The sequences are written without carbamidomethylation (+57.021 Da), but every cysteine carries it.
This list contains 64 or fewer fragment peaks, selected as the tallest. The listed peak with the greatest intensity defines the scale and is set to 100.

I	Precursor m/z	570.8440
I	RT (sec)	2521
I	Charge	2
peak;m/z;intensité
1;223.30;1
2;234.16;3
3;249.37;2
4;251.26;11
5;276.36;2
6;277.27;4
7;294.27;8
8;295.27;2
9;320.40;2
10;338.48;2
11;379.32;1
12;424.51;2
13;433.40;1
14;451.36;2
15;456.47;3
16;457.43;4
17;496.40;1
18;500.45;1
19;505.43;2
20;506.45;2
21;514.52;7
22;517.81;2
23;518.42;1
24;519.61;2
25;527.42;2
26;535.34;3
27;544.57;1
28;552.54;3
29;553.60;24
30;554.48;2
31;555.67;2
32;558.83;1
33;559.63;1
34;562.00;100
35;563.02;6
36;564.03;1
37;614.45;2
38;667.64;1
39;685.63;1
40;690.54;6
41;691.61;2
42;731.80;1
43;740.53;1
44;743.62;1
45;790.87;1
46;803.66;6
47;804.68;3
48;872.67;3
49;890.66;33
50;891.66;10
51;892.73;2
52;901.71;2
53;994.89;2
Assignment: LHSLYAPVIK
Probability correct: 0.99
Theoretical neutral mass: 1139.6703 Da; Mass error: +2.8 ppm; Share of listed intensity explained: 65%; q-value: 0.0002; Protein: Phosphatidylinositol 3,4,5-trisphosphate-dependent Rac exchanger 1 protein (Prex1, Q69ZK0); Species: Mus musculus; Measured neutral mass: 1139.673 Da; Residues the ladder does not order: P7-K10
Peak annotations: 251.26 is b2; 320.40 is b3-H2O; 451.36 is b4; 456.47 is y4; 514.52 is y9++; 527.42 is y5; 562.00 is parent-H2O++; 690.54 is y6; 691.61 is y6 iso1; 803.66 is y7; 804.68 is y7 iso1; 872.67 is y8-H2O; 890.66 is y8; 891.66 is y8 iso1

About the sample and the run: The sample originates from Mus musculus. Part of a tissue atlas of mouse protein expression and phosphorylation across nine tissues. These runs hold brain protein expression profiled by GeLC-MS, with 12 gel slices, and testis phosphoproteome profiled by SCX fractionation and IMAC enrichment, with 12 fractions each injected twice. Experimental condition: run type: fraction series; material: brain; extract: whole proteome, in-gel tryptic digest; fraction: 3. The protease here was trypsin. The instrument in this experiment was LTQ Orbitrap; ions were fragmented by CID. Fragment m/z values are accurate only to about 0.5.